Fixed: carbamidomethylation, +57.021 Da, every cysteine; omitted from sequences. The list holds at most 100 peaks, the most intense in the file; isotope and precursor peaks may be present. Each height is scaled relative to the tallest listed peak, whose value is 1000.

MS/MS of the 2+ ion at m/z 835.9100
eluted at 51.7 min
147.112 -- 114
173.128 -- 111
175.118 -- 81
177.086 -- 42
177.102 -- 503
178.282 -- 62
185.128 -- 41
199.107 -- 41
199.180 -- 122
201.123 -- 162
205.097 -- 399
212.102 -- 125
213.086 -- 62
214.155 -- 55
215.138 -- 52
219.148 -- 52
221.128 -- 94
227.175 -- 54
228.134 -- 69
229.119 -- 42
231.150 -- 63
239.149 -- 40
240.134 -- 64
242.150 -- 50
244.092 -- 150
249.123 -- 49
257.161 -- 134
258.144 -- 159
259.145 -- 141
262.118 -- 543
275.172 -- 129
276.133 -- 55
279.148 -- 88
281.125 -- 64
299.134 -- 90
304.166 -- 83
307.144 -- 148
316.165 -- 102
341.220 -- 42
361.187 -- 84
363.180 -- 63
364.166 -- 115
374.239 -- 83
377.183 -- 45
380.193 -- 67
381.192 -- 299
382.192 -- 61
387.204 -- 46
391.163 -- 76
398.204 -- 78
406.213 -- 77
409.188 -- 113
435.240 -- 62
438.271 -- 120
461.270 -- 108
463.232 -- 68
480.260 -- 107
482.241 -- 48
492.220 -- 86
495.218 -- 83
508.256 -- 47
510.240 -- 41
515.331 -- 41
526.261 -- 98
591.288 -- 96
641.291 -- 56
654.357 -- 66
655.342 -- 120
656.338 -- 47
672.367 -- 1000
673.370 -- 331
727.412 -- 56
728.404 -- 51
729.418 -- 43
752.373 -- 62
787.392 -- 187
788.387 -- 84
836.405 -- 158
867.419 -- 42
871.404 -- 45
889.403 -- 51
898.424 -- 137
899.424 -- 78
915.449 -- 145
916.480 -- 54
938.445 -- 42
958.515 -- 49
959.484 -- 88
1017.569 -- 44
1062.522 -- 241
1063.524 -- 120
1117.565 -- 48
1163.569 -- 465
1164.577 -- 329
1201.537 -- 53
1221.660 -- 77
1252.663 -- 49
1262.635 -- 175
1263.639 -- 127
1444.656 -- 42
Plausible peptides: {"GFGFVTFQDPNSVQK": "high, 99%"}
Modifications: none; Precursor mass error: -2.7 ppm; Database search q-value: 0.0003
Interpreted peaks: y1 (147.112), internal VT-CO (173.128), a2 (177.102), internal VT (201.123), b2 (205.097), internal PN (212.102), internal DP (213.086), internal TF-CO (221.128), internal VQ (228.134), internal QD (244.092), internal TF (249.123), y2-H2O (257.161), y2-NH3 (258.144), b3 (262.118), y2 (275.172), internal FQ (276.133), internal PNS-H2O (281.125), internal PNS (299.134), internal GFV (304.166), y3 (374.239), internal TFQ (377.183), a4 (381.192), a4 M+1 (382.192), internal FQD (391.163), internal PNSV (398.204), b4 (409.188), y4 (461.270), a5 (480.260), b5 (508.256), internal PNSVQ (526.261), b6-H2O (591.288), y6-H2O (654.357), y6-NH3 (655.342), y6 (672.367), y6 M+1 (673.370), y7 (787.392), y8-NH3 (898.424), y8-NH3 M+1 (899.424), y8 (915.449), y9 (1062.522), y9 M+1 (1063.524), y10 (1163.569), y10 M+1 (1164.577), y11 (1262.635), y11 M+1 (1263.639)

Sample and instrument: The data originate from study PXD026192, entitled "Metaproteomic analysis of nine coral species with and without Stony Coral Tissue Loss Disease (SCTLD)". Recorded for this sample: organism: Dichocoenia stokesii; material: coral nubbin (tissue with skeleton). Digestion: trypsin. The measurements were made on Orbitrap Fusion Lumos.